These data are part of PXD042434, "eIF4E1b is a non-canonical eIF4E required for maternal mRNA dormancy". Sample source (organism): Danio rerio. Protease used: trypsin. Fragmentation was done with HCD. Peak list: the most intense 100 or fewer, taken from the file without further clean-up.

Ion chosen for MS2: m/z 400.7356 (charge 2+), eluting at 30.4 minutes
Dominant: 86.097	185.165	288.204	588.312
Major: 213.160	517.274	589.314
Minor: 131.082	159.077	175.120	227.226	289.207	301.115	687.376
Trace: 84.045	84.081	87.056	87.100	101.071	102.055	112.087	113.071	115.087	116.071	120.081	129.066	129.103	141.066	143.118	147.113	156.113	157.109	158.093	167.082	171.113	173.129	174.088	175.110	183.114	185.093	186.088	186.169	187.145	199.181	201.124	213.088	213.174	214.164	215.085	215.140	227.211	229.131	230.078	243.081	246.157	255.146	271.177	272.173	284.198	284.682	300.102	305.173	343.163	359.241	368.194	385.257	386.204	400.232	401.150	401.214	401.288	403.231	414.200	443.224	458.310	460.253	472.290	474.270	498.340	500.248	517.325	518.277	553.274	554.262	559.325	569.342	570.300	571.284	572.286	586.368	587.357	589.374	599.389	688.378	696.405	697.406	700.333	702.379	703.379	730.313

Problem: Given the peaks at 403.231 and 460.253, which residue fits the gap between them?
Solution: They sit 57.022 apart, and that matches glycine (G) (residue mass 57.021).

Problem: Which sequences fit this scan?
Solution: LVAGGDLR (almost certain)

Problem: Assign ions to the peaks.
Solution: 86.10 [imm(L/I)], 87.10 [imm(L/I) M+1], 101.07 [internal-AG-CO], 112.09 [imm(R-NH3)], 129.07 [internal-AG], 143.12 [internal-VA-CO], 157.11 [y1-H2O], 158.09 [y1-NH3], 171.11 [internal-VA], 175.12 [y1], 185.17 [a2], 186.09 [internal-AGG], 186.17 [a2 M+1], 213.16 [b2], 214.16 [b2 M+1], 230.08 [internal-GGD], 271.18 [y2-NH3], 284.20 [b3], 288.20 [y2], 289.21 [y2 M+1], 301.12 [internal-AGGD], 343.16 [internal-GGDL], 386.20 [y3-NH3], 403.23 [y3], 443.22 [y4-NH3], 460.25 [y4], 500.25 [y5-NH3], 517.27 [y5], 518.28 [y5 M+1], 570.30 [y6-H2O], 571.28 [y6-NH3], 572.29 [y6-NH3 M+1], 588.31 [y6], 589.31 [y6 M+1], 687.38 [y7], 688.38 [y7 M+1]

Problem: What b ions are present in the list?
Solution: b2 and b3.

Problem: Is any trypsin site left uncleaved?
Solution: None present.